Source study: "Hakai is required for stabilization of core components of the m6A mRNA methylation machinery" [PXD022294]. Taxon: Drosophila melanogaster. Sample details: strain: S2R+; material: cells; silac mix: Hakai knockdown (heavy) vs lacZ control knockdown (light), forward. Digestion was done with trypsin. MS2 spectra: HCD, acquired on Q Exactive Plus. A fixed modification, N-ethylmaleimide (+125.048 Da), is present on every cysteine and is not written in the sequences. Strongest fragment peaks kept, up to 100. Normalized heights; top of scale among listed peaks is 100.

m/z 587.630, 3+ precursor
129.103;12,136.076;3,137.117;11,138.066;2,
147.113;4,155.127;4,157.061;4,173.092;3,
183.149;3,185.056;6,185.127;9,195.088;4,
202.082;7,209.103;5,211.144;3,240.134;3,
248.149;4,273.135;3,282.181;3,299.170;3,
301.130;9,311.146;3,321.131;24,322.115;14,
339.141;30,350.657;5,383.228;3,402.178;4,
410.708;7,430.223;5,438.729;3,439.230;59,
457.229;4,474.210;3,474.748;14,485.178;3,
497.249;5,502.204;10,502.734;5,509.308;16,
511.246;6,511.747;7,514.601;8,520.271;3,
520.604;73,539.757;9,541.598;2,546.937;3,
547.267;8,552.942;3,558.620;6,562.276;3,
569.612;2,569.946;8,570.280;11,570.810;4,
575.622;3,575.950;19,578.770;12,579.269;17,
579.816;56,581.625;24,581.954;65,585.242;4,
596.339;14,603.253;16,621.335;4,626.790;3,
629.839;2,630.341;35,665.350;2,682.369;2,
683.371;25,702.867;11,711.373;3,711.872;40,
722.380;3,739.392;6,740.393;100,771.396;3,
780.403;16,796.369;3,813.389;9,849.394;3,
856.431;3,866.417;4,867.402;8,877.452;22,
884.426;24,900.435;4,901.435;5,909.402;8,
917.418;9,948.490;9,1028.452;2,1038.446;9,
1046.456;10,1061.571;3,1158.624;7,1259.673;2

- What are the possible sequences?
  SNHYTPLAHGSSPLNR[Label:13C(6)15N(4)] (almost certain, 99%)

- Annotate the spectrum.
  185.127 -> y1, 299.170 -> y2, 509.308 -> y4, 596.339 -> y5, 683.371 -> y6, 740.393 -> y7, 877.452 -> y8, 439.230 -> y8²⁺, 948.490 -> y9, 474.748 -> y9²⁺, 1061.571 -> y10, 1158.624 -> y11, 579.816 -> y11²⁺, 1259.673 -> y12, 630.341 -> y12²⁺, 711.872 -> y13²⁺, 780.403 -> y14²⁺, 520.604 -> y14³⁺, 558.620 -> y15³⁺, 202.082 -> b2, 339.141 -> b3, 502.204 -> b4, 603.253 -> b5, 350.657 -> b6²⁺, 813.389 -> b7, 884.426 -> b8, 511.246 -> b9²⁺, 539.757 -> b10²⁺, 626.790 -> b12²⁺, 722.380 -> y7-H2O, 430.223 -> y8-H2O²⁺, 570.810 -> y11-H2O²⁺, 621.335 -> y12-H2O²⁺, 702.867 -> y13-H2O²⁺, 771.396 -> y14-H2O²⁺, 185.056 -> b2-NH3, 321.131 -> b3-H2O, 322.115 -> b3-NH3, 485.178 -> b4-NH3, 585.242 -> b5-H2O, 796.369 -> b7-NH3, 866.417 -> b8-H2O, 867.402 -> b8-NH3, 502.734 -> b9-NH3²⁺, 311.146 -> a3, 474.210 -> a4, 856.431 -> a8, 581.625 -> precursor-H2O³⁺, 581.954 -> precursor-NH3³⁺, 183.149 -> int PL-CO, 195.088 -> int HG, 209.103 -> int AH, 211.144 -> int PL, 273.135 -> int HY-CO, 282.181 -> int PLA, 301.130 -> int HY, 383.228 -> int TPLA, 402.178 -> int HYT, 136.076 -> Imm-Y, 511.747 -> b9²⁺ iso1